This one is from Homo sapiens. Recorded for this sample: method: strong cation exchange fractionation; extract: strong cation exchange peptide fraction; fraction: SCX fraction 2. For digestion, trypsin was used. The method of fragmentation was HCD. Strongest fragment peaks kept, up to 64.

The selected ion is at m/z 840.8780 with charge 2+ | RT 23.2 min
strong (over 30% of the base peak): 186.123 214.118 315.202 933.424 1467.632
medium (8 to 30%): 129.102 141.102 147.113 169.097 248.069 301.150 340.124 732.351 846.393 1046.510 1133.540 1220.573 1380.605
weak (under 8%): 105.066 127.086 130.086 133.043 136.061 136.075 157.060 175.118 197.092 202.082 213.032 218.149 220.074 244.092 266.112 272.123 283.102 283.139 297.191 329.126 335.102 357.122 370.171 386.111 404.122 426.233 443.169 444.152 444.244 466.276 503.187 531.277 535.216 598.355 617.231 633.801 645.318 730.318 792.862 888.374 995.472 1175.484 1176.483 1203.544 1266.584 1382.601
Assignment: NVSC[Carbamidomethyl]SSLSNSNSEPAK
Conf.: secure, 99%
Other contenders: none in contention
PTMs: carbamidomethylation on C4
Chemical formula: C65H109N21O29S
Calculated monoisotopic mass: 1679.7421 Da
Precursor error: -0.4 ppm
From protein: Histone-lysine N-methyltransferase ASH1L (ASH1L, Q9NR48)
Species: Homo sapiens
Assigned peaks: [(129.102, "y1-H2O"), (130.086, "y1-NH3"), (133.043, "imm(C(cam))"), (141.102, "int PA-CO"), (147.113, "y1"), (169.097, "int PA"), (186.123, "a2"), (197.092, "b2-NH3"), (202.082, "int SN"), (214.118, "b2"), (218.149, "y2"), (220.074, "int SC[Carbamidomethyl]-CO"), (248.069, "int SC[Carbamidomethyl]"), (283.139, "b3-H2O"), (297.191, "y3-H2O"), (301.150, "b3"), (315.202, "y3"), (335.102, "int SC[Carbamidomethyl]S"), (426.233, "y4-H2O"), (443.169, "b4-H2O"), (444.152, "b4-NH3"), (444.244, "y4"), (531.277, "y5"), (617.231, "b6-H2O"), (645.318, "y6"), (730.318, "b7-H2O"), (732.351, "y7"), (846.393, "y8"), (933.424, "y9"), (1046.510, "y10"), (1133.540, "y11"), (1203.544, "y12-NH3"), (1220.573, "y12"), (1380.605, "y13"), (1467.632, "y14")]